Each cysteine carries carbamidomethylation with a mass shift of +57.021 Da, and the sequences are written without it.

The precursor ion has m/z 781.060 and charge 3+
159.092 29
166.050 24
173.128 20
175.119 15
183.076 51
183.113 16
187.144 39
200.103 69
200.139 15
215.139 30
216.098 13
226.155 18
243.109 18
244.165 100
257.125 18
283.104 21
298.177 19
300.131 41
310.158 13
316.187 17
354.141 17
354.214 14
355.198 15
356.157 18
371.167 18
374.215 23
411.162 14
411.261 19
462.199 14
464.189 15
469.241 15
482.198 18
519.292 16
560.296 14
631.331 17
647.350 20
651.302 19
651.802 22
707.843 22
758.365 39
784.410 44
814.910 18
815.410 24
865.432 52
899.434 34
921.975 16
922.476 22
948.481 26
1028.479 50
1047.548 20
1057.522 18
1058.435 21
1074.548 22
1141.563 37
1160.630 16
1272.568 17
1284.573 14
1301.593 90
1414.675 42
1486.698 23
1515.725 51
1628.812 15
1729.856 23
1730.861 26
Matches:
1. AQGNQITLTICIEDHQFQPK, secure
Modified residues: only the fixed ones; Molecular formula: C101H161N29O33S; Theoretical neutral mass: 2340.1532 Da; Backbone bonds with an ion: 16 of 19; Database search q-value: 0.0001; Source protein: F-actin-capping protein subunit alpha (cpa, Q9W2N0); Position in protein: 145-164; Neutral mass: 2340.158 Da
Assignments:
ion	m/z
b2-NH3	183.076
IT-CO internal	187.144
b2	200.103
IT internal	215.139
y2-H2O	226.155
NQ internal	243.109
y2	244.165
b3	257.125
TLT-H2O internal	298.177
QGN internal	300.131
TLT internal	316.187
b4-NH3	354.141
y3-H2O	354.214
y3-NH3	355.198
b4	371.167
b5-NH3	482.198
y4	519.292
y5	647.350
y10++	651.302
y10++ 13C	651.802
y11++	707.843
y12++	758.365
y6	784.410
y13++	814.910
y13++ 13C	815.410
y14++	865.432
y7	899.434
y15++	921.975
y15++ 13C	922.476
y8	1028.479
y9	1141.563
y10-NH3	1284.573
y10	1301.593
y11	1414.675
y12	1515.725
y13	1628.812
y14	1729.856
y14 13C	1730.861

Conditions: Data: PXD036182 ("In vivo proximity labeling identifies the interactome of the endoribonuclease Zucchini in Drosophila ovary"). The sample analysed here came from Drosophila melanogaster. Recorded for this sample: material: ovary; genotype: transgenic Zucchini-TurboID; treatment: bait: Zucchini-TurboID; extract: streptavidin-enriched biotinylated peptides. Protease used: trypsin. Fragment spectra were generated by HCD and measured on Orbitrap Eclipse.